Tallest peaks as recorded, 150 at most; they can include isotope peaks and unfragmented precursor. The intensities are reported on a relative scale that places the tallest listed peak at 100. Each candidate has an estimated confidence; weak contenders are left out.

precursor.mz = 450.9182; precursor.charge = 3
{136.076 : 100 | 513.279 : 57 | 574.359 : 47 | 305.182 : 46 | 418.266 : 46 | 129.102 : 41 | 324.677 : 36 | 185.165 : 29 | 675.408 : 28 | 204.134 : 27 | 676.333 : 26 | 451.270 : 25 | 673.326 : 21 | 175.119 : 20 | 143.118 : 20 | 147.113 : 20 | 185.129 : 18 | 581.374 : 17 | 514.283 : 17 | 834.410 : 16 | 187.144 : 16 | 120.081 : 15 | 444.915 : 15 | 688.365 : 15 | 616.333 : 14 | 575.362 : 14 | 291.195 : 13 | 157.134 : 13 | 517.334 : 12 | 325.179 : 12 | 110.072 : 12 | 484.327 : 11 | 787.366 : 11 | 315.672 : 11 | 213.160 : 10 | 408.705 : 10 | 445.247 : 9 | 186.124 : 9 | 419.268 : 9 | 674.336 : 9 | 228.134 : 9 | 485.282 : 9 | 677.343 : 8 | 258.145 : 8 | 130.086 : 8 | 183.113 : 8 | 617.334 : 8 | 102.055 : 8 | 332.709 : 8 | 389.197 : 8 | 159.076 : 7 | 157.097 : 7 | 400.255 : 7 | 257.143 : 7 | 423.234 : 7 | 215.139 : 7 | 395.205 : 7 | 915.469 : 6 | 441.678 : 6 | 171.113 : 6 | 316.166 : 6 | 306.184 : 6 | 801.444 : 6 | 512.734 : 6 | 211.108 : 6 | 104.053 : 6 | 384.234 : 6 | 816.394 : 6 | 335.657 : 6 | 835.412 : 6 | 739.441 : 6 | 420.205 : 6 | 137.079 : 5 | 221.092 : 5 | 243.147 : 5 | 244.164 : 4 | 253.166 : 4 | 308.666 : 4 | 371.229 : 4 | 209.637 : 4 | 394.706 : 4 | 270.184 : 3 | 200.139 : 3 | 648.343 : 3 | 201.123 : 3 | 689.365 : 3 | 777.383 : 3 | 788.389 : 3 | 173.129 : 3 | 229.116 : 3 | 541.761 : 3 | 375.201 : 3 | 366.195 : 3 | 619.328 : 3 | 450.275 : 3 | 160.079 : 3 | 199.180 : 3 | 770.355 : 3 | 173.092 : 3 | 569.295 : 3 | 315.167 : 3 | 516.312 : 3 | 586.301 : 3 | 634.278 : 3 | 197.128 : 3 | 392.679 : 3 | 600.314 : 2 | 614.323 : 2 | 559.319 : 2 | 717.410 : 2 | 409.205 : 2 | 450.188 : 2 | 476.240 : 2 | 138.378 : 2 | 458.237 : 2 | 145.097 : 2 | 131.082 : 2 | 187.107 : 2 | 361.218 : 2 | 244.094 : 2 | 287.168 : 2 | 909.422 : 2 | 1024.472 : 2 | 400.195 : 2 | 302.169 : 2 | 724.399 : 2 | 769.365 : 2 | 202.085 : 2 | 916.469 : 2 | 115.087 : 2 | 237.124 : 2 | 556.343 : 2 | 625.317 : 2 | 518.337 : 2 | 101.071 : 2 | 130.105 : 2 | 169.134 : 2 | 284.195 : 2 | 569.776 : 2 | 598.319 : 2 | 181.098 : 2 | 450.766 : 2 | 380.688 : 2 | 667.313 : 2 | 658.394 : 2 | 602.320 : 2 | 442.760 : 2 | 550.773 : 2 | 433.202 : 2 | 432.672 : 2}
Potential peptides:
1) IRNEYTGVLTGK [99%]
Modifications: none
Chemical formula: C59H99N17O19
Theoretical neutral mass: 1349.7303 Da
Precursor mass error: +1.8 ppm
Backbone bonds with an ion: 10 of 11
Residues whose order the peaks leave open: R2-N3
Fragment annotation:
  147.113 y1+
  204.134 y2+
  305.182 y3+
  418.266 y4+
  209.637 y4++
  517.334 y5+
  574.359 y6+
  675.408 y7+
  619.328 y11++
  384.234 b3+
  513.279 b4+
  257.143 b4++
  676.333 b5+
  777.383 b6+
  389.197 b6++
  834.410 b7+
  129.102 y1-H2O+
  130.086 y1-NH3+
  186.124 y2-H2O+
  187.107 y2-NH3+
  287.168 y3-H2O+
  400.255 y4-H2O+
  201.123 y4-NH3++
  556.343 y6-H2O+
  253.166 b2-NH3+
  380.688 b6-NH3++
  816.394 b7-H2O+
  408.705 b7-H2O++
  915.469 b8-H2O+
  458.237 b8-H2O++
  485.282 a4+
  648.343 a5+
  444.915 parent-H2O+++
  131.082 internal TG-CO
  157.097 internal GV
  159.076 internal TG
  185.165 internal VL-CO
  187.144 internal LT-CO
  197.128 internal LT-H2O
  213.160 internal VL
  215.139 internal LT
  244.094 internal NE
  258.145 internal TGV
  371.229 internal TGVL
  400.195 internal RNE
  102.055 immonium E
  136.076 immonium Y
  130.105 y1-H2O+ 13C
  137.079 immonium Y 13C
  306.184 y3+ 13C
  409.205 b7-H2O++ 13C
  419.268 y4+ 13C
  445.247 parent-H2O+++ 13C
  514.283 b4+ 13C
  518.337 y5+ 13C
  575.362 y6+ 13C
  677.343 b5+ 13C
  835.412 b7+ 13C
  916.469 b8-H2O+ 13C

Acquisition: Protein cleavage by trypsin.